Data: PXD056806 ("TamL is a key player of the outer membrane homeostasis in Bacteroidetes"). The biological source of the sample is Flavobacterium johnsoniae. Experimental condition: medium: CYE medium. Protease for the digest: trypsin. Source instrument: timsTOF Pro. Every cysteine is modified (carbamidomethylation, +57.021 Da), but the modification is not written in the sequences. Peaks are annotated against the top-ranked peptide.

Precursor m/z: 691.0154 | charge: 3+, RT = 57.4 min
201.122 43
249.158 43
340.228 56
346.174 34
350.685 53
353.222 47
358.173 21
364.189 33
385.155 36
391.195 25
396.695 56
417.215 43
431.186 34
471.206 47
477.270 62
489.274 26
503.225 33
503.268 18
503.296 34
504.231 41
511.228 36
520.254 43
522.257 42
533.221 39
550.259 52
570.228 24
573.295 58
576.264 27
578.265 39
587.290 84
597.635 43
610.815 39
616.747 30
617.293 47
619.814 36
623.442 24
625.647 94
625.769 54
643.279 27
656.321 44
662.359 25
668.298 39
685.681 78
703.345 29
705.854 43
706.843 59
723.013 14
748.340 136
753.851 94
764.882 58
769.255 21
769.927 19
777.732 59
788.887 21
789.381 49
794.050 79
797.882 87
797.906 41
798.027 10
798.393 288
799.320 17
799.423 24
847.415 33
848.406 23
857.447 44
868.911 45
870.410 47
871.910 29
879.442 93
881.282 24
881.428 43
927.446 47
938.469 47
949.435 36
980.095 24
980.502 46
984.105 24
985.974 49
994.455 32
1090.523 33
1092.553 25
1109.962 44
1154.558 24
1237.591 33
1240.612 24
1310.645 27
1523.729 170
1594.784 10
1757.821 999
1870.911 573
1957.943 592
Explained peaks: y6 = 748.340; y7 = 847.415; y9 = 1090.523; y10 = 1237.591; y13 = 1523.729; y14 = 1594.784; y14++ = 797.882; y15 = 1757.821; y16 = 1870.911; y17 = 1957.943; b2 = 201.122; b4 = 477.270; b6 = 662.359; y13-NH3++ = 753.851; y14-H2O++ = 788.887; y14-NH3++ = 789.381; y15-H2O++ = 870.410; y16-NH3++ = 927.446; internal-SIY-H2O = 346.174; internal-ANTA = 358.173; internal-SIY = 364.189; internal-FDK = 391.195
Leading candidate: LSIYANTAFDKVNQNMNK, 95%
Molecular formula: C90H143N25O29S; Precursor mass error: +1.9 ppm; Intensity explained: 51%; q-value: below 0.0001; Organism: Flavobacterium johnsoniae; Neutral mass: 2070.024 Da; Residues the ladder does not order: T7-A8, D10-K11, N13-K18